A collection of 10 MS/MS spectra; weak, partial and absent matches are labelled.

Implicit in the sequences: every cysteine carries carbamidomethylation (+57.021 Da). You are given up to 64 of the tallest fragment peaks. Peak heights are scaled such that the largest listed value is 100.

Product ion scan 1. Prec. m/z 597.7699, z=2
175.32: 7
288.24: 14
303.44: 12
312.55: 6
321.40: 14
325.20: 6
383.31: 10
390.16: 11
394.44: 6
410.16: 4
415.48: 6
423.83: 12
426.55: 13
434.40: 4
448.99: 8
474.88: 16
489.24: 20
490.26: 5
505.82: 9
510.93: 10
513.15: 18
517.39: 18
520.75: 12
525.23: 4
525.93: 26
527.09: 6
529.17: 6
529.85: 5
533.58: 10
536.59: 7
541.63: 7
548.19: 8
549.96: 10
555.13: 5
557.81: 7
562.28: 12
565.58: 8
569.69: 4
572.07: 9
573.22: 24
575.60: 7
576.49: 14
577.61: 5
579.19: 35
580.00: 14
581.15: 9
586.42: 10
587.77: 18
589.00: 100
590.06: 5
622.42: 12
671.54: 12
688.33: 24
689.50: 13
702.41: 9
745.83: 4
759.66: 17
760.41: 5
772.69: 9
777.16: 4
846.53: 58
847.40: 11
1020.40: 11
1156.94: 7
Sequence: GSGFSADFNHR, 99%
Mods: none
Formula: C51H71N17O17
Protein's organism: Serendipita vermifera
Precursor neutral mass: 1193.525 Da
Matched peaks:
175.32,y1
312.55,y2
321.40,a4
423.83,y7^2
426.55,y3
489.24,b6-H2O
490.26,b6-H2O 13C
510.93,b10^2
525.93,y9^2
573.22,y4
589.00,precursor-H2O^2
622.42,b7
688.33,y5
689.50,y5 13C
759.66,y6
846.53,y7
847.40,y7 13C
1020.40,b10

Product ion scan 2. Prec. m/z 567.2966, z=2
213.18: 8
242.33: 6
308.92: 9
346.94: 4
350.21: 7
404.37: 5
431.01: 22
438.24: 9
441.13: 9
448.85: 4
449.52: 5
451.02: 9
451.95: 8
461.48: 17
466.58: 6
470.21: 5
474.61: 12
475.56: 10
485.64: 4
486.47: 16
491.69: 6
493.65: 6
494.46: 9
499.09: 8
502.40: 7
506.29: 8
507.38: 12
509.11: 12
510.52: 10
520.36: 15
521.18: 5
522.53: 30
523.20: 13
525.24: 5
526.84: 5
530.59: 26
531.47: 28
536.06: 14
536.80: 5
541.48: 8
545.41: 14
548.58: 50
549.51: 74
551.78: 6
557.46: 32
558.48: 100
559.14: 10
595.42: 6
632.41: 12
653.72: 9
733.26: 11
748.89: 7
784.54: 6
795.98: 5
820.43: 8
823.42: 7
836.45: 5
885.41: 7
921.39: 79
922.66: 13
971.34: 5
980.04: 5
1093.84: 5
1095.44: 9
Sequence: VITSTNIDDR, 50%
Precursor neutral mass: 1132.579 Da
Matched peaks:
213.18,b2
461.48,y8^2
502.40,b5
558.48,precursor-H2O^2
632.41,y5
733.26,y6
820.43,y7
921.39,y8

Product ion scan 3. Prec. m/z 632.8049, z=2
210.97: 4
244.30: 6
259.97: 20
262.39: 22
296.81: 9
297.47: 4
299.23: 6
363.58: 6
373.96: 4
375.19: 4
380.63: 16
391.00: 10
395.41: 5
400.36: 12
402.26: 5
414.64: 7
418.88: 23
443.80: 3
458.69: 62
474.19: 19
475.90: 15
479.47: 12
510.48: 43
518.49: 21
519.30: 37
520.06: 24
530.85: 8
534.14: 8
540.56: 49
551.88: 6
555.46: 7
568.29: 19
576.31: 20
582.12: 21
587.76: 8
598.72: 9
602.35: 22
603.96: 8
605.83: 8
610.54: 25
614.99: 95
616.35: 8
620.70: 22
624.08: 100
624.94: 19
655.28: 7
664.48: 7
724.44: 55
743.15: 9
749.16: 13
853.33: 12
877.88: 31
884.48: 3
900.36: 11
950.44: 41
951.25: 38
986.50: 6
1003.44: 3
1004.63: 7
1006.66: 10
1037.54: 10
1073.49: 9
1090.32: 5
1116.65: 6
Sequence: INSPENPNHSR, 98%
Mods: none
Formula: C51H81N19O19
Protein's organism: Serendipita vermifera
Precursor neutral mass: 1263.595 Da
Matched peaks:
244.30,y2-H2O
262.39,y2
395.41,b4-NH3
475.90,y8^2
510.48,y9-H2O^2
519.30,y9^2
576.31,y10^2
610.54,y5
624.08,precursor-H2O^2
655.28,b6
724.44,y6
853.33,y7
950.44,y8
986.50,b9-NH3
1003.44,b9
1037.54,y9
1073.49,b10-NH3

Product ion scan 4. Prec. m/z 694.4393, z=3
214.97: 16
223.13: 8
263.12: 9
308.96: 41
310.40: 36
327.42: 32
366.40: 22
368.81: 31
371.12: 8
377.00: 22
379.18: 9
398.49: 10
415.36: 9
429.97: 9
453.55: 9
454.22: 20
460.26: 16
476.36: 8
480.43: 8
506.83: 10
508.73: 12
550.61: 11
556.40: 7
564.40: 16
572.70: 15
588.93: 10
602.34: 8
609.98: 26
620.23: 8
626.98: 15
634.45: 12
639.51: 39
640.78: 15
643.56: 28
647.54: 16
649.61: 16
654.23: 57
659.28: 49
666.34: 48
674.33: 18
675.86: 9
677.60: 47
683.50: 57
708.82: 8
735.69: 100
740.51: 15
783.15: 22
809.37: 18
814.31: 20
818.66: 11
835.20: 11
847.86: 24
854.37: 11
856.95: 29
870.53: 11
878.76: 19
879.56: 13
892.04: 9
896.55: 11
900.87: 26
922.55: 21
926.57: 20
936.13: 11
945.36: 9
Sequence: no peptide assigned
Precursor neutral mass: 2080.296 Da

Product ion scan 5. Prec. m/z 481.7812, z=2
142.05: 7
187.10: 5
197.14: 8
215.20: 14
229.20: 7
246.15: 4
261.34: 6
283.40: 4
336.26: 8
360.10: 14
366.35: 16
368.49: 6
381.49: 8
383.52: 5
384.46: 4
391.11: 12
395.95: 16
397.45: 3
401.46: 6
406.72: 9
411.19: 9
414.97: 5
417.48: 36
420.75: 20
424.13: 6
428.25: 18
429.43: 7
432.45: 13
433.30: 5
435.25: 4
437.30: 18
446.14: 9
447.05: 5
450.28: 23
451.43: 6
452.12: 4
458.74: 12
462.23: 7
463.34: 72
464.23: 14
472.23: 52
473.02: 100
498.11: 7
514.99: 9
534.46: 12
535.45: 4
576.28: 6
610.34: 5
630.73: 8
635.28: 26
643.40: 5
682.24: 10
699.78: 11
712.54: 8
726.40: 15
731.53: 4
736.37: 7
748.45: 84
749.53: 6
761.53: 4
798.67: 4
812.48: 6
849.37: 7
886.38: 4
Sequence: ITLTSSNVK, 98%
Mods: none
Formula: C41H75N11O15
Protein's organism: Serendipita vermifera
Precursor neutral mass: 961.548 Da
Matched peaks:
187.10,a2
197.14,b2-H2O
215.20,b2
229.20,y2-NH3
246.15,y2
360.10,y3
411.19,b4-H2O
473.02,precursor-H2O^2
534.46,y5
535.45,y5 13C
635.28,y6
748.45,y7
749.53,y7 13C
849.37,y8

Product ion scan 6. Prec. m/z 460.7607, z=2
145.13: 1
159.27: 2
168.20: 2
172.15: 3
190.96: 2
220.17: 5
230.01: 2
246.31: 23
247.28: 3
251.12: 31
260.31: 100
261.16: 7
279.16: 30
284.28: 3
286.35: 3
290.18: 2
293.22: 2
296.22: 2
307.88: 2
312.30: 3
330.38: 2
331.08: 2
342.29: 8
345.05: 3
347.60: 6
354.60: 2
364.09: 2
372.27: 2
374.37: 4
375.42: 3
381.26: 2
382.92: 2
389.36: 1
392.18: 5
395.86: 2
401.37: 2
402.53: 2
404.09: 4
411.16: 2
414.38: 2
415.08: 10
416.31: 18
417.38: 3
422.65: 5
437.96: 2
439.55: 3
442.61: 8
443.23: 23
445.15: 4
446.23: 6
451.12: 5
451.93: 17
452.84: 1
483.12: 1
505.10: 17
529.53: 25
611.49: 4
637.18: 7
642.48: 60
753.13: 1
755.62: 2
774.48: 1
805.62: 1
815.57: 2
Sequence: DYLLPTAK, 75%
Precursor neutral mass: 919.507 Da
Matched peaks:
251.12,a2
279.16,b2
374.37,b3-H2O
392.18,b3
416.31,y4
417.38,y4 13C
451.93,precursor-H2O^2
529.53,y5
642.48,y6

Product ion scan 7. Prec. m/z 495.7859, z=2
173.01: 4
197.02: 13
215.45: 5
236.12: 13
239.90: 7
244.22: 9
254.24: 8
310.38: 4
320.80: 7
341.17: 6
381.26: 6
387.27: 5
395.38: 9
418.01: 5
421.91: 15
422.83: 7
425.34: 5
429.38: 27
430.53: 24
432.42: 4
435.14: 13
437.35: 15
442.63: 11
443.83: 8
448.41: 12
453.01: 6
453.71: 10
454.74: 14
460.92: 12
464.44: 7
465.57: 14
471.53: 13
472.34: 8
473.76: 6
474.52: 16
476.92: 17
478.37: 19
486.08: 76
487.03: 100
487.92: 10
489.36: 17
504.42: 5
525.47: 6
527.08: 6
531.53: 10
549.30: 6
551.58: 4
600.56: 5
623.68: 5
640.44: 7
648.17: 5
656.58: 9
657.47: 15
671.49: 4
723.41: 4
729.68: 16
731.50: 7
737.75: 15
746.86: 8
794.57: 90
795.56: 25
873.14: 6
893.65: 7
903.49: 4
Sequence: no confident match
Precursor neutral mass: 989.557 Da

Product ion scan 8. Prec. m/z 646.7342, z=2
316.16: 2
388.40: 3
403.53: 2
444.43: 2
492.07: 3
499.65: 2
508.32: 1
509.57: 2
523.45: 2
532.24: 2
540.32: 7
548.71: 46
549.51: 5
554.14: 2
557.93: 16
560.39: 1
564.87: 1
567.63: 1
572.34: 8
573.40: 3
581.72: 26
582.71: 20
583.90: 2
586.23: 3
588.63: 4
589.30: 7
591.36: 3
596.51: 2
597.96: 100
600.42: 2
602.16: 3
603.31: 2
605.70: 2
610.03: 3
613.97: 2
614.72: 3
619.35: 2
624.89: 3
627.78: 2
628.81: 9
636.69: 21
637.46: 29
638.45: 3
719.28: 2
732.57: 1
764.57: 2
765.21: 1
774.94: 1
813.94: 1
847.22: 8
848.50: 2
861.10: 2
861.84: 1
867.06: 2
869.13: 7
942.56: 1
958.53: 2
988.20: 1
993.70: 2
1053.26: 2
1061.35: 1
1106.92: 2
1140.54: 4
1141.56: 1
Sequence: unidentified
Precursor neutral mass: 1291.454 Da

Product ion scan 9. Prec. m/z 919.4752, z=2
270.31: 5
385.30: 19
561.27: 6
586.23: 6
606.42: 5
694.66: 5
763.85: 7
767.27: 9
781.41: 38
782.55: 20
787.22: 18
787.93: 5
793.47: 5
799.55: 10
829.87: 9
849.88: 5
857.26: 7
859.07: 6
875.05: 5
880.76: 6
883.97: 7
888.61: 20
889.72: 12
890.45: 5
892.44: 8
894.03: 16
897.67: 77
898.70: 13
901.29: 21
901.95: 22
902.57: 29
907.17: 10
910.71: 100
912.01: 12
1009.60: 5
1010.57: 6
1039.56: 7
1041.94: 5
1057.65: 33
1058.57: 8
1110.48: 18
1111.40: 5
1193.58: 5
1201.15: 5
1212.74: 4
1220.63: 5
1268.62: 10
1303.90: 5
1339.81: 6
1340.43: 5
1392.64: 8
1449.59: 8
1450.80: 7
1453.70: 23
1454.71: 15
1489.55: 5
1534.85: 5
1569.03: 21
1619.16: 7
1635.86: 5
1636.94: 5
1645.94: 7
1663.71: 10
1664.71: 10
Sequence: no reliable match
Precursor neutral mass: 1836.936 Da

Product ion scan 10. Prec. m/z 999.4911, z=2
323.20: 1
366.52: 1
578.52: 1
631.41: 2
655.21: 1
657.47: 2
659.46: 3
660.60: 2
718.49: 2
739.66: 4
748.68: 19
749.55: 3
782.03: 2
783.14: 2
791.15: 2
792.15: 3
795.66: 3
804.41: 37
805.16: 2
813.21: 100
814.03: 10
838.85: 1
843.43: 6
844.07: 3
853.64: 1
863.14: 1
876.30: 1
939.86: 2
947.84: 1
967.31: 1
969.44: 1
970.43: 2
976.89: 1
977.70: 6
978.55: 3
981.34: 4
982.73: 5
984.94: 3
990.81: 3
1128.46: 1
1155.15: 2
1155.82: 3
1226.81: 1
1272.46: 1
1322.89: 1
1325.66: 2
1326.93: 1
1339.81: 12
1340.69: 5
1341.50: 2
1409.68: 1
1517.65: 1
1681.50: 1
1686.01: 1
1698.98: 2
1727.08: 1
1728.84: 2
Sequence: (pyro)-QFDERPSPSTVNGQTVPR, 90%
Mods: cyclisation to pyroglutamate on the N-terminus
Formula: C85H132N26O30
Protein's organism: Serendipita vermifera
Precursor neutral mass: 1996.968 Da
Matched peaks:
631.41,a5
659.46,b5
748.68,y14^2
804.41,y15-H2O^2
813.21,y15^2
843.43,b7
990.81,precursor-H2O^2
1155.82,y11
1339.81,y13
1340.69,y13 13C

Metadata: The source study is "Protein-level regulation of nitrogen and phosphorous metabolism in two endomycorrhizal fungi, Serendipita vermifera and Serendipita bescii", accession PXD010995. Material from Serendipita vermifera MAFF 305830 was analysed. Peptides were produced with trypsin as the protease. Fragment masses are of low resolution, good to about 0.5 m/z.